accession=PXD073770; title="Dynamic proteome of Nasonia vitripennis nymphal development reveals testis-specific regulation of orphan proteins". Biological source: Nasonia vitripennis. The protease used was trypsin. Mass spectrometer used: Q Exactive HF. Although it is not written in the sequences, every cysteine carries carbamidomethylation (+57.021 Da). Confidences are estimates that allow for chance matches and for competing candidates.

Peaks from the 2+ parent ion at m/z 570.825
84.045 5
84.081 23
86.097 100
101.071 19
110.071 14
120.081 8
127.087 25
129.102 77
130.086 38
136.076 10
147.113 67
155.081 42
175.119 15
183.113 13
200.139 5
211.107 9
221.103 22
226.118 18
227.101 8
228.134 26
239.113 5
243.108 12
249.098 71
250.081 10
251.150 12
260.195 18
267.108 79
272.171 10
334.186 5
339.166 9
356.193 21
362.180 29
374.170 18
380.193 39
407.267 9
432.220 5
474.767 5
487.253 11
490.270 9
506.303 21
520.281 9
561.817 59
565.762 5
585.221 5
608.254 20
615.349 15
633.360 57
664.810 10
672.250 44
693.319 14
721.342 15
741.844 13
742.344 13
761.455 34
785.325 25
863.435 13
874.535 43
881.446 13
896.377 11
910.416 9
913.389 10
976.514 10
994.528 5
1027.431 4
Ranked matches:
1) EHLKPEFIK | 99%
Modifications: none | Chemical formula: C54H85N13O14 | Calculated monoisotopic mass: 1139.6339 Da | Cleavages seen: 7 of 8 | Observed mass: 1139.635 Da | Order not fixed by the main ion series: P5-E6
Identified fragments:
mz,ion
147.113,y1 +K
260.195,y2 +I
407.267,y3 +F
633.360,y5 +PE
761.455,y6 +K
874.535,y7 +L
506.303,y8²⁺ +H
267.108,b2 +EH
380.193,b3 +L
881.446,b7
994.528,b8 +I
129.102,y1-H2O
130.086,y1-NH3
615.349,y5-H2O
249.098,b2-H2O
362.180,b3-H2O
863.435,b7-H2O
432.220,b7-H2O²⁺
976.514,b8-H2O
239.113,a2
561.817,precursor-H2O²⁺
227.101,PE internal
251.150,HL internal
374.170,PEF internal
487.253,PEFI internal
84.045,imm. E-H2O
84.081,imm. K-NH3
86.097,imm. L/I
110.071,imm. H
120.081,imm. F
Another precursor seems to contribute: INQISCM[+15.9949]MK, 2+, precursor 570.76. Ions: b2 228.134, b3 356.193, y4 585.221, y5 672.250, y7 913.389, y8 1027.431